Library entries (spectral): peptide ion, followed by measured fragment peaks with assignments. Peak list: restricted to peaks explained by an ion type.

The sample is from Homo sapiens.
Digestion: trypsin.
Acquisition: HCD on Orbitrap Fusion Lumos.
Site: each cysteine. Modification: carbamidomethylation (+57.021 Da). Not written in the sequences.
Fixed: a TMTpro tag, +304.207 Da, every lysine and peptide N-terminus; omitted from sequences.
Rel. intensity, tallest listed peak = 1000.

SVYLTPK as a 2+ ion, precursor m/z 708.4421
```
305.21(120) <tag ion>
364.25(31) <a_1>
392.25(256) <b_1>
451.32(134) <y_1>
463.32(53) <a_2>
491.32(206) <b_2>
548.37(1000) <y_2>
626.38(40) <a_3>
649.42(298) <y_3>
654.38(383) <b_3>
699.44(55) <prec-H2O²⁺>
739.47(35) <a_4>
762.50(109) <y_4>
767.46(411) <b_4>
850.50(84) <b_5-H2O>
868.51(483) <b_5>
925.57(119) <y_5>
1024.63(55) <y_6>
```
Posterior probability: 99%

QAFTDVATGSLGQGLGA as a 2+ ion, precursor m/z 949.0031
```
243.11(231) <int GQG>
299.17(192) <y_4-H2O>
356.19(175) <int LGQG>
433.27(308) <b_1>
504.31(315) <b_2>
651.38(339) <b_3>
752.43(163) <b_4>
867.45(1000) <b_5>
966.52(653) <b_6>
1037.56(604) <b_7>
1038.56(689) <b_7 13C>
1138.60(211) <b_8>
1139.61(248) <b_8 13C>
1264.65(239) <b_10-H2O>
1265.65(266) <b_10-H2O 13C>
```
Posterior probability: 99%

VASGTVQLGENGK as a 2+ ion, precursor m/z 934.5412
```
305.21(376) <tag ion>
376.29(256) <a_1>
404.28(1000) <b_1>
451.32(276) <y_1>
475.32(491) <b_2>
508.34(316) <y_2>
562.35(271) <b_3>
622.39(504) <y_3>
720.42(466) <b_5>
808.45(787) <y_5>
819.49(364) <b_6>
921.53(518) <y_6>
925.54(396) <prec-H2O²⁺>
926.03(388) <prec-NH3²⁺>
947.55(745) <b_7>
1032.57(268) <y_7-NH3>
1049.59(465) <y_7>
1060.63(511) <b_8>
1148.66(169) <y_8>
1246.70(259) <b_10>
1360.74(163) <b_11>
1393.76(350) <y_11>
1464.80(554) <y_12>
```
Posterior probability: 99%